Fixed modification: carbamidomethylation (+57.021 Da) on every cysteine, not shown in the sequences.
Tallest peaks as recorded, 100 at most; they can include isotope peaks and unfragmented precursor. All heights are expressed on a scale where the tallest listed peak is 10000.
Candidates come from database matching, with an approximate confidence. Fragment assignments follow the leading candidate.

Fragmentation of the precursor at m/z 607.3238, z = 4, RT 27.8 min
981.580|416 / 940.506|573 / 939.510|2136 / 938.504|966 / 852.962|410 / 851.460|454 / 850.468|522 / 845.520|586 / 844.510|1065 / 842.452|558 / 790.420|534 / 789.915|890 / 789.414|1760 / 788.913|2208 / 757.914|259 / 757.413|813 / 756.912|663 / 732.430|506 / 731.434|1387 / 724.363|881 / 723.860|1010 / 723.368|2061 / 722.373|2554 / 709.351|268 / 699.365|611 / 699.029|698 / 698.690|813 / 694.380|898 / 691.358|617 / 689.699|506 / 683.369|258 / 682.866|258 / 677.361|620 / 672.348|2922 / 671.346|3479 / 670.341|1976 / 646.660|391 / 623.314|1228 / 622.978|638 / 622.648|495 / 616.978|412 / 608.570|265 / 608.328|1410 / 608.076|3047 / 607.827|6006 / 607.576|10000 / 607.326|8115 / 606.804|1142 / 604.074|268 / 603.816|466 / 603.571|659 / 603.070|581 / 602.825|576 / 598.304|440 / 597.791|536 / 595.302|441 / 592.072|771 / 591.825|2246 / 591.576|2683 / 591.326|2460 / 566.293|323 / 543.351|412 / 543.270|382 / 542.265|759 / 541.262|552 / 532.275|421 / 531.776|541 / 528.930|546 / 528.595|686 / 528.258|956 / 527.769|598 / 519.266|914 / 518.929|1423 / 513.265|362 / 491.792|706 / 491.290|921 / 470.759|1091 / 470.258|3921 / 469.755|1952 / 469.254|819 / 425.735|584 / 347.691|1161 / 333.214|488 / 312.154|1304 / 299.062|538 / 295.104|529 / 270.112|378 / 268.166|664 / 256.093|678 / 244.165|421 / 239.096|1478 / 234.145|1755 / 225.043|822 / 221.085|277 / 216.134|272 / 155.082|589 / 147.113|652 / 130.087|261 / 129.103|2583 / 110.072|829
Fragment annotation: 110.072 [imm(H)]; 129.103 [y1-H2O]; 130.087 [y1-NH3]; 147.113 [y1]; 216.134 [y2-H2O]; 234.145 [y2]; 312.154 [b6++]; 333.214 [y3]; 425.735 [b8++]; 491.290 [y9++]; 491.792 [y9++ isotope]; 528.258 [b14+++]; 528.595 [b14+++ isotope]; 528.930 [b14+++ 2nd isotope]; 531.776 [b10++]; 532.275 [b10++ isotope]; 543.351 [y5]; 591.326 [prec-CH4SO++++]; 591.576 [prec-CH4SO++++ isotope]; 591.825 [prec-CH4SO++++ 2nd isotope]; 592.072 [prec-CH4SO++++ 3rd isotope]; 602.825 [prec-H2O++++]; 603.070 [prec-NH3++++]; 607.326 [prec++++]; 607.576 [prec++++ isotope]; 607.827 [prec++++ 2nd isotope]; 608.076 [prec++++ 3rd isotope]; 623.314 [b6]; 682.866 [y12++]; 683.369 [y12++ isotope]; 694.380 [a7]; 698.690 [b19+++]; 699.029 [b19+++ isotope]; 699.365 [b19+++ 2nd isotope]; 722.373 [b7]; 731.434 [y7]; 756.912 [y14-CH4SO++]; 757.413 [y14-CH4SO++ isotope]; 757.914 [y14-CH4SO++ 2nd isotope]; 788.913 [y14++]; 789.414 [y14++ isotope]; 789.915 [y14++ 2nd isotope]; 790.420 [y14++ 3rd isotope]; 844.510 [y8]; 845.520 [y8 isotope]; 850.468 [b8]; 852.962 [y15++]; 981.580 [y9]
Assignment: RSHANGVKPDVM[Oxidation]HHISTPLVSK
Posterior probability: 99%
Chemical formula: C104H172N34O31S; Theoretical neutral mass: 2425.2648 Da; Error: +0.5 ppm; Backbone bonds with an ion: 11 of 21; Species: Homo sapiens; Measured neutral mass: 2425.266 Da

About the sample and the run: The sample originates from Homo sapiens. The protein sample was treated with trypsin for digestion. MS2 fragmentation method: HCD.